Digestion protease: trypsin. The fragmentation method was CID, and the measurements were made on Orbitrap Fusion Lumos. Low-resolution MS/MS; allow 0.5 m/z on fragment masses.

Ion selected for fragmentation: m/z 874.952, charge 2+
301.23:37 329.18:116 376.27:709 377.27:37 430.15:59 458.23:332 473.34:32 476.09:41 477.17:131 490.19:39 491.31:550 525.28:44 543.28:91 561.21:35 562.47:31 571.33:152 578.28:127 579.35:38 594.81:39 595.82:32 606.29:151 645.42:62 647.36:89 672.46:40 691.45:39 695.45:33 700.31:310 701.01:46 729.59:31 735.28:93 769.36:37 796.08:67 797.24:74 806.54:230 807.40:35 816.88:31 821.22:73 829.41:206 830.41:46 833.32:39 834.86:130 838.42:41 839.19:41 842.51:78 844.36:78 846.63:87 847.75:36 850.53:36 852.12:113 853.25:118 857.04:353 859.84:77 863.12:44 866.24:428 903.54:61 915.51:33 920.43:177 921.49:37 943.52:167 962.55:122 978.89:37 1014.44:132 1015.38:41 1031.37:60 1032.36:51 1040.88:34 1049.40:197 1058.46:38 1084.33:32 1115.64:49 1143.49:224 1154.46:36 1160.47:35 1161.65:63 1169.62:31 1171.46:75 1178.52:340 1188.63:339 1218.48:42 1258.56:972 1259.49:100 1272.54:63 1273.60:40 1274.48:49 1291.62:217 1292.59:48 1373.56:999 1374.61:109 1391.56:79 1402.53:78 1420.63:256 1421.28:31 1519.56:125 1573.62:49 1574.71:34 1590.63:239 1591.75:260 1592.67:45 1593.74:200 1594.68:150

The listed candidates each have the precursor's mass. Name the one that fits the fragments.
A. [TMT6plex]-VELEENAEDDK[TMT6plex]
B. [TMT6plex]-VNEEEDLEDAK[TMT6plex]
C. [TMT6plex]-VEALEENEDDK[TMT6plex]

A = [TMT6plex]-VELEENAEDDK[TMT6plex]. b and y ions matched in the spectrum: 21 for A, 9 for B and 14 for C.

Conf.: 0.99
Assigned peaks:
a1 301.23
b1 329.18
y1 376.27
y1 13C 377.27
a2 430.15
b2 458.23
y2-H2O 473.34
y2 491.31
y7^2+ 525.28
a3 543.28
b3 571.33
y3 606.29
a4 672.46
b4 700.31
y4 735.28
y5 806.54
y5 13C 807.40
b5 829.41
b5 13C 830.41
p-H2O^2+ 866.24
y6 920.43
y6 13C 921.49
b6 943.52
b7 1014.44
b7 13C 1015.38
y7-H2O 1031.37
y7 1049.40
b8 1143.49
y8-H2O 1160.47
y8 1178.52
b9 1258.56
b9 13C 1259.49
y9-NH3 1274.48
y9 1291.62
y9 13C 1292.59
b10 1373.56
b10 13C 1374.61
y10-H2O 1402.53
y10 1420.63